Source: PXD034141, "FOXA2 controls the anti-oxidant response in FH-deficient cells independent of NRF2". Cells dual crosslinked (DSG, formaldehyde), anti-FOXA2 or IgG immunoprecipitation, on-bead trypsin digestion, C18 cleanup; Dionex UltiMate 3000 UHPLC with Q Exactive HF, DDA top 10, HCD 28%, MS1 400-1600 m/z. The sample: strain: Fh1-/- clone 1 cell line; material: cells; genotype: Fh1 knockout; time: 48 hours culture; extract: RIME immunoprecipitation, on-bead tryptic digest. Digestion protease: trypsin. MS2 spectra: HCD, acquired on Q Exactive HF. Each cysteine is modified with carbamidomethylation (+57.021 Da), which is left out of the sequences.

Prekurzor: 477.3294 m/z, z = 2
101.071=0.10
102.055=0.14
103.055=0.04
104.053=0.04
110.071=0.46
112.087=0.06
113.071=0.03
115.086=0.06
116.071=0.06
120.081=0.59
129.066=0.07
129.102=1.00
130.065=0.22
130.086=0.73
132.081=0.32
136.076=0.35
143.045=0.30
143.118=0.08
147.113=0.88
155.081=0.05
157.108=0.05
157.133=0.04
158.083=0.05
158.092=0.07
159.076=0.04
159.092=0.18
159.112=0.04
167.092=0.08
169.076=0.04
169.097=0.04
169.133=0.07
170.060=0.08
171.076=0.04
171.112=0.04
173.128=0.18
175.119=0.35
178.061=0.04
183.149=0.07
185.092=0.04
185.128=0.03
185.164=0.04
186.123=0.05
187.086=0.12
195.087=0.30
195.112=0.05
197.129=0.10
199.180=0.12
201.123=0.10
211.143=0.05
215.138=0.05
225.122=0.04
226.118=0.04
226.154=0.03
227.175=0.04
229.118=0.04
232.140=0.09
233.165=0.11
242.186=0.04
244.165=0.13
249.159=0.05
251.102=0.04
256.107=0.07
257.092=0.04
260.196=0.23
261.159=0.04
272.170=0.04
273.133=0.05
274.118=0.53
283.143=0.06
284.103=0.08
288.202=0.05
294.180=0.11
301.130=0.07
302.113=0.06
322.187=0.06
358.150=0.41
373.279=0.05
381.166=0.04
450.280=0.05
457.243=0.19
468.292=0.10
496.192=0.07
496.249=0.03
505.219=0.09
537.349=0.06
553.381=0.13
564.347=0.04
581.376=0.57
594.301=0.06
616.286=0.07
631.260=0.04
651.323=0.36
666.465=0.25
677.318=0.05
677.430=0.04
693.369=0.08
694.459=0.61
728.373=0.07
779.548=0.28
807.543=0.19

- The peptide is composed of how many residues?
  Peptide length = 8 residues.

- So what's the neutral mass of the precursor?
  First m/z − 1.00728, then × 2: 952.644 Da.

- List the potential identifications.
  RLPTLLLK
How sure: 95%

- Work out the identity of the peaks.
  m/z 112.087: imm(R-NH3)
m/z 129.102: y1-H2O
m/z 130.086: y1-NH3
m/z 147.113: y1
m/z 242.186: y2-H2O
m/z 260.196: y2
m/z 373.279: y3
m/z 450.280: b4-H2O
m/z 468.292: b4
m/z 553.381: a5
m/z 564.347: b5-NH3
m/z 581.376: b5
m/z 666.465: a6
m/z 677.430: b6-NH3
m/z 694.459: b6
m/z 779.548: a7
m/z 807.543: b7
Another precursor seems to contribute: DWGHYFK, 2+, precursor 476.72. Ions: y2 294.180, b2 302.113, y3 457.243, b4 496.192, y4 594.301, y5 651.323